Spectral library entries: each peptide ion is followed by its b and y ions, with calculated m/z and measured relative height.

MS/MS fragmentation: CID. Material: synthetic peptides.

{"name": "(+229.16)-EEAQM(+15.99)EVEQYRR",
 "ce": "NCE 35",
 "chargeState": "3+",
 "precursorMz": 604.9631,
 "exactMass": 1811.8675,
 "mz": [425.730,311.675,687.351,819.885],
 "intensity": [100,50,50,50],
 "ion": ["y6++","y4++","b4","b11++"]}

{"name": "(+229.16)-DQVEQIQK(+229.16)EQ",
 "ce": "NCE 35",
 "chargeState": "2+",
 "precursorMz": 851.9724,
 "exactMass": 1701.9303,
 "mz": [778.938,714.417,829.425,701.367,1131.621,942.509,761.435,1002.578,345.197,473.256,633.377,1070.568,572.324,874.520,1358.748,1230.689,615.848],
 "intensity": [100,42,36,27,24,23,22,20,17,16,16,16,15,15,12,11,1],
 "ion": ["b9++","b8++","b5","b4","y7","b6","y4","y6","b1","b2","y3","b7","b3","y5","y9","y8","y8++"]}

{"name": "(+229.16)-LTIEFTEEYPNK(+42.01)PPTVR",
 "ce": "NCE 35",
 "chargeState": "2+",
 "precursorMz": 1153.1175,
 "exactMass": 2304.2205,
 "mz": [950.542,1192.630,1355.693,1113.605,686.429,569.341,1063.587,1242.648,1472.738,833.497,1619.806,1736.894,934.545,1371.690,444.302,1748.849,557.386,1962.981,739.446,343.254,1861.933,1066.062,853.489,1566.789,917.477,472.288,868.951,1452.746],
 "intensity": [100,65,64,54,48,46,29,29,28,26,26,22,20,19,18,18,16,11,8,7,7,6,5,5,4,3,3,1],
 "ion": ["y8","b8","b9","y9","b4","y5","b7","y10","y12","b5","y13","b12","b6","y11","b2","y14","b3","y16","y6","b1","y15","b16++","y7","b11","b13++","y4","b12++","b10"]}

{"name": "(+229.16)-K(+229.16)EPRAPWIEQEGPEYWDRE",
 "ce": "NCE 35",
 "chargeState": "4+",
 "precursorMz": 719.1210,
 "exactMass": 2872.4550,
 "mz": [608.345,627.353,565.331,940.525,912.014,783.464,522.645,847.493,994.427,1051.448,702.718,605.268,768.331,757.072,497.717,662.401,526.228,1053.573,857.441,1180.491,419.188,897.374,654.778,909.475,358.739,304.162,441.936,659.703,819.099,1135.104,587.428,687.654,1079.503,1308.549,384.669,485.316,520.834,775.842],
 "intensity": [100,92,59,56,53,51,39,27,27,27,26,23,23,22,15,13,12,12,9,9,7,7,6,6,5,4,4,4,4,4,3,2,2,2,1,1,1,1],
 "ion": ["b11+++","b12+++","b10+++","b12++","b11++","b9++","b9+++","b10++","y7","y8","b14+++","y4","y5","b15+++","y7++","b7++","y8++","b14++","b17+++","y9","y3","y6","y10++","b18+++","b2++","y2","b7+++","b13+++","b16+++","b15++","b1","y16+++","y17++","y10","y5++","b4++","b5++","y12++"]}

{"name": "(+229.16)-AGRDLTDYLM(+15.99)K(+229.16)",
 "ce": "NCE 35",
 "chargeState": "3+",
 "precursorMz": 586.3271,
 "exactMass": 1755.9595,
 "mz": [564.812,479.761,799.459,315.182,617.835,376.276,523.311],
 "intensity": [100,19,6,2,2,1,1],
 "ion": ["y7++","b7++","y4","b4++","b9++","y1","y2"]}

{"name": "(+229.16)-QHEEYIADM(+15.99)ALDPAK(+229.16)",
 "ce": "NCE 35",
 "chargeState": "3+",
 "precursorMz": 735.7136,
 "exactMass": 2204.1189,
 "mz": [831.388,544.366,717.332,659.393,681.813,773.874,915.432,772.477,376.276,608.296,1029.520,447.313,843.514,916.436,377.190,458.722,515.264,1100.557,1215.584,272.686,550.782],
 "intensity": [100,51,33,22,18,16,8,7,6,6,4,3,3,3,2,2,2,2,2,1,1],
 "ion": ["b12++","y3","b10++","y4","b9++","b11++","b14++","y5","y1","b8++","b6","y2","y6","b5","b4++","b5++","b6++","b7","b8","y3++","b7++"]}

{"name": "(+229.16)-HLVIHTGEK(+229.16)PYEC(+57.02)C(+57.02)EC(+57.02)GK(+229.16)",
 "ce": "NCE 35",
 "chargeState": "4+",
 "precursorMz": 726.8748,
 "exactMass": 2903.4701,
 "mz": [1038.484,987.960,593.328,771.390,692.466,433.297,579.382,737.451,675.033,824.734,491.970,932.030,621.689,1012.045,738.344,465.790,480.313,894.928,716.299,882.401,959.449,1042.432,415.266,558.822,776.039,376.276,867.509,521.719,578.675,667.772,829.525,1431.590,367.229,1156.582,290.194,846.757,1171.474,297.168,441.704,494.301,586.241,843.741,1107.013,596.954,639.969,658.976,728.376,785.977,930.572,1092.061,1116.636,1163.555,346.736,372.884,329.869,524.320],
 "intensity": [100,95,90,90,86,59,59,46,41,37,31,31,30,29,23,19,19,19,17,17,16,16,15,15,14,13,13,11,11,10,10,10,9,9,6,6,6,5,5,5,5,5,5,4,4,4,4,4,3,3,3,3,2,2,1,1],
 "ion": ["y13++","y12++","y3","b15+++","b4","y2","b3","b9++","b13+++","b16+++","b9+++","b12++","b12+++","b13++","y14+++","b6++","b2","y10++","y9++","y5","y11++","y6","b5++","b8++","y15+++","y1","b11++","y6++","b11+++","y8++","b5","y9","b1","b15++","b3++","y17+++","y7","y3++","y5++","b7++","y7++","b17+++","y14++","y10+++","y11+++","y12+++","b14+++","b10++","b6","b14++","b8","y15++","b4++","b8+++","b7+++","b10+++"]}

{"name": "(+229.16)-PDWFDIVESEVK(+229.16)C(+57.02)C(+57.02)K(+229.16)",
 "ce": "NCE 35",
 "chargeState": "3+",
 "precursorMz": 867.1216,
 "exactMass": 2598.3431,
 "mz": [1079.557,890.425,442.250,855.470,696.337,684.873,376.276,952.514,986.518,749.394,912.984,1053.595,576.835,1003.509,775.398,798.928,628.329,1032.529,1102.577,1231.620,1152.663,536.306,527.301,641.357,1368.738,1112.545,1281.706,1447.694,1497.781,1137.071,1318.652,1546.763,1596.849],
 "intensity": [100,50,43,41,40,38,25,22,20,19,19,18,16,15,14,13,12,12,12,12,9,7,6,6,5,4,4,4,4,3,2,2,2],
 "ion": ["y13++","b5","b2","y10++","y3","y7++","y1","b12++","y12++","y8++","y11++","y4","y5++","b6","b4","y9++","b3","b13++","b7","b8","y5","y2","y4++","y6++","y7","b14++","y6","b10","y8","y14++","b9","b11","y9"]}

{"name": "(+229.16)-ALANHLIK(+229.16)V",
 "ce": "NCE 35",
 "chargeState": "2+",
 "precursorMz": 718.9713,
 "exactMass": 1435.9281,
 "mz": [660.432,475.344,701.512,588.428,962.598,838.571,849.514,736.430,599.371,414.291,485.328,1023.651,952.614,301.207,1136.735,568.871,425.261],
 "intensity": [100,35,33,27,23,22,22,21,20,16,16,16,14,13,10,6,2],
 "ion": ["b8++","y2","y4","y3","b7","y5","b6","b5","b4","b2","b3","y7","y6","b1","y8","y8++","b6++"]}